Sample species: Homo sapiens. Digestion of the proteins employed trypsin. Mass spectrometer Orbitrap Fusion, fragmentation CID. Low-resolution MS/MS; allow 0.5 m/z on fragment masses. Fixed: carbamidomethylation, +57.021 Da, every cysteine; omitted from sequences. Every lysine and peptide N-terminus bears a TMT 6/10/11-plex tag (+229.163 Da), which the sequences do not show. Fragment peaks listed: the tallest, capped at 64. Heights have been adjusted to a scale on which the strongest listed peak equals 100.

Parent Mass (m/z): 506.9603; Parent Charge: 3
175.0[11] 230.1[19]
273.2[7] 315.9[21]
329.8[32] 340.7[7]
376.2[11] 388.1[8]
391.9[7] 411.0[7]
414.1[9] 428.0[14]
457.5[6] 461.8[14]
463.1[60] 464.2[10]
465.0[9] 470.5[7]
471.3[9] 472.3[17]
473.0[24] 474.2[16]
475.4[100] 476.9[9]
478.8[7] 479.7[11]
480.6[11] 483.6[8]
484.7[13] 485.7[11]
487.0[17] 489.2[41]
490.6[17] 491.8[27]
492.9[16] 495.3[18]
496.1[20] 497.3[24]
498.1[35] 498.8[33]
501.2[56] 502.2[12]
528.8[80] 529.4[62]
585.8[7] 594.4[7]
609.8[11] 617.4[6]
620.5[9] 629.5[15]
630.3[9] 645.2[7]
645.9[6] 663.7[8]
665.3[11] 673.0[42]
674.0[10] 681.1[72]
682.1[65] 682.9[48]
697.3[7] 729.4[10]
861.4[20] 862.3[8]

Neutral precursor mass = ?
Taking the proton mass 1.00728 off the m/z and then multiplying by 3 gives 1517.859 Da.

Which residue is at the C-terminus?
It is arginine (R).

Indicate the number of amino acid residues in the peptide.
The peptide has 10 residues.

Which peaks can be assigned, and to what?
y1 +R = 175.0; y4 +NSS = 463.1; y6 +SD = 665.3; y8 +PV = 861.4; y9^2+ +K = 609.8; b2^2+ +AK = 329.8; b4^2+ +PV = 428.0; b5^2+ +S = 471.3; b6^2+ +D = 528.8; b7^2+ +N = 585.8; b8^2+ +S = 629.5; b9^2+ +S = 673.0; b8-H2O^2+ = 620.5; a1 = 273.2; prec-H2O^3+ = 501.2; y4 M+1 = 464.2; y8 M+1 = 862.3

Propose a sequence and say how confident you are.
AKPVSDNSSR
Posterior probability: 99%

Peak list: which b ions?
b2, b4, b5, b6, b7, b8 and b9.

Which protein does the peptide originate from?
E3 ubiquitin-protein ligase TTC3 (TTC3, P53804), residues 1254 to 1263.

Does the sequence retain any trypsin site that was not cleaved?
None present.

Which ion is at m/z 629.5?
Identity of m/z 629.5: b8^2+ - the first 8 residues (AKPVSDNS), charge 2+.